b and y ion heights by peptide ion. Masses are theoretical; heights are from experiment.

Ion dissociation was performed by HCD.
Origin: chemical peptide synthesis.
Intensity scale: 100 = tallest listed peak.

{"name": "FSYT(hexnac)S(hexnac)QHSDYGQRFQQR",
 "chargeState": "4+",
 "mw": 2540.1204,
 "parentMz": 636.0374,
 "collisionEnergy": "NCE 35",
 "ions": [[175.119,33,"y1"],[235.108,26,"b2"],[431.236,7,"y3"],[541.778,100,"y8 2+"],[578.305,14,"y4"],[599.292,8,"y9 2+"],[642.808,35,"y10 2+"],[711.337,83,"y11 2+"],[775.366,36,"y12 2+"],[1082.549,60,"y8"]]}

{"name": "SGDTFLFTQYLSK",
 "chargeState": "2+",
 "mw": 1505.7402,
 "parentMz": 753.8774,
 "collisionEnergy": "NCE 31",
 "ions": [[145.061,11,"b2"],[147.113,59,"y1"],[234.145,40,"y2"],[260.088,23,"b3"],[347.229,24,"y3"],[361.135,28,"b4"],[508.204,19,"b5"],[510.292,24,"y4"],[621.288,14,"b6"],[638.351,16,"y5"],[739.398,44,"y6"],[886.467,100,"y7"],[999.551,76,"y8"],[1146.619,31,"y9"]]}

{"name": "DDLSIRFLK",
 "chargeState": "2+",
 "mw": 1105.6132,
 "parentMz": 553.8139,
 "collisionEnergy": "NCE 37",
 "ions": [[147.113,24,"y1"],[231.061,35,"b2"],[260.197,5,"y2"],[338.729,1,"y5 2+"],[344.145,7,"b3"],[350.685,3,"b6 2+"],[382.245,6,"y6 2+"],[407.265,4,"y3"],[431.177,5,"b4"],[438.787,15,"y7 2+"],[496.300,5,"y8 2+"],[563.366,14,"y4"],[676.450,26,"y5"],[700.362,19,"b6"],[763.482,100,"y6"],[847.431,17,"b7"],[876.567,23,"y7"],[960.515,6,"b8"],[991.594,2,"y8"]]}

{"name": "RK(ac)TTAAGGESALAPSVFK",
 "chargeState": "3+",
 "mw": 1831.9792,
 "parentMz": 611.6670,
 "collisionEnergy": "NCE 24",
 "ions": [[147.113,5,"y1"],[289.171,2,"y5 2+"],[294.181,9,"y2"],[336.195,2,"b6 2+"],[364.706,13,"b7 2+"],[381.231,2,"y7 2+"],[393.217,19,"b8 2+"],[428.262,2,"b3"],[457.738,44,"b9 2+"],[460.266,6,"y9 2+"],[480.282,1,"y4"],[501.254,28,"b10 2+"],[529.309,4,"b4"],[536.773,22,"b11 2+"],[577.334,80,"y5"],[593.315,17,"b12 2+"],[600.346,21,"b5"],[628.833,9,"b13 2+"],[648.372,90,"y6"],[671.383,49,"b6"],[728.405,26,"b7"],[761.456,100,"y7"],[785.426,28,"b8"],[832.493,36,"y8"],[914.469,30,"b9"],[919.525,43,"y9"],[1001.501,7,"b10"],[1048.567,5,"y10"],[1072.538,20,"b11"],[1162.610,2,"y12"],[1256.659,1,"b13"]]}

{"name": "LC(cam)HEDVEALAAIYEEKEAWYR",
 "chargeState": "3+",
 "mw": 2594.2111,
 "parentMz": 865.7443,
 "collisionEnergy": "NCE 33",
 "ions": [[175.119,40,"y1"],[274.122,12,"b2"],[338.182,23,"y2"],[411.181,24,"b3"],[477.703,43,"b8 2+"],[534.245,37,"b9 2+"],[540.224,10,"b4"],[569.763,42,"b10 2+"],[595.299,34,"y4"],[605.282,11,"b11 2+"],[637.296,35,"y9 2+"],[655.250,8,"b5"],[724.341,44,"y5"],[729.357,27,"y11 2+"],[754.319,9,"b6"],[852.436,39,"y6"],[856.936,28,"y14 2+"],[883.361,13,"b7"],[936.446,27,"b16 2+"],[954.399,69,"b8"],[981.479,41,"y7"],[1028.505,25,"y17 2+"],[1067.483,27,"b9"],[1110.521,68,"y8"],[1138.520,29,"b10"],[1161.556,13,"y19 2+"],[1209.557,31,"b11"],[1273.585,100,"y9"],[1386.669,13,"y10"],[1457.706,30,"y11"]]}

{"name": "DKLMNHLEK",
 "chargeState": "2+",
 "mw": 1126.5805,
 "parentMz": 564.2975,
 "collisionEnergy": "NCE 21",
 "ions": [[147.113,19,"y1"],[244.129,40,"b2"],[276.155,12,"y2"],[357.213,20,"b3"],[389.239,4,"y3"],[488.254,12,"b4"],[491.245,11,"b8 2+"],[506.784,69,"y8 2+"],[526.298,5,"y4"],[602.297,4,"b5"],[640.341,22,"y5"],[739.356,5,"b6"],[771.382,56,"y6"],[852.440,13,"b7"],[884.466,100,"y7"],[981.482,29,"b8"]]}

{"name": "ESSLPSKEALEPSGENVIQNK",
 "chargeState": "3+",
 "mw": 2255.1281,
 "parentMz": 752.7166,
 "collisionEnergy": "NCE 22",
 "ions": [[217.082,2,"b2"],[261.156,5,"y2"],[304.114,4,"b3"],[389.214,8,"y3"],[417.198,6,"b4"],[465.232,1,"b9 2+"],[502.298,7,"y4"],[521.774,4,"b10 2+"],[543.283,100,"y10 2+"],[586.296,16,"b11 2+"],[601.367,2,"y5"],[607.804,7,"y11 2+"],[715.410,4,"y6"],[844.452,2,"y7"],[877.926,5,"b17 2+"],[901.474,5,"y8"],[920.476,28,"y17 2+"],[929.457,4,"b9"],[934.468,2,"b18 2+"],[977.018,2,"y18 2+"],[988.506,4,"y9"],[998.497,2,"b19 2+"],[1020.534,3,"y19 2+"],[1042.542,7,"b10"],[1085.559,38,"y10"],[1171.584,26,"b11"],[1214.601,3,"y11"]]}

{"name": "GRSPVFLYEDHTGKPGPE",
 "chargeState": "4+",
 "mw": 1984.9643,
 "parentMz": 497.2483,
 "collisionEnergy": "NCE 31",
 "ions": [[148.060,6,"y1"],[199.611,4,"b4 2+"],[214.130,5,"b2"],[245.113,15,"y2"],[301.162,27,"b3"],[302.135,3,"y3"],[322.679,4,"b6 2+"],[379.221,2,"b7 2+"],[398.215,4,"b4"],[399.187,27,"y4"],[411.709,11,"y8 2+"],[469.222,12,"y9 2+"],[497.283,100,"b5"],[527.282,3,"y5"],[533.744,15,"y10 2+"],[584.304,12,"y6"],[615.275,91,"y11 2+"],[644.352,37,"b6"],[671.817,38,"y12 2+"],[685.352,12,"y7"],[745.352,25,"y13 2+"],[757.436,4,"b7"],[822.410,5,"y8"],[937.437,4,"y9"],[1066.480,3,"y10"]]}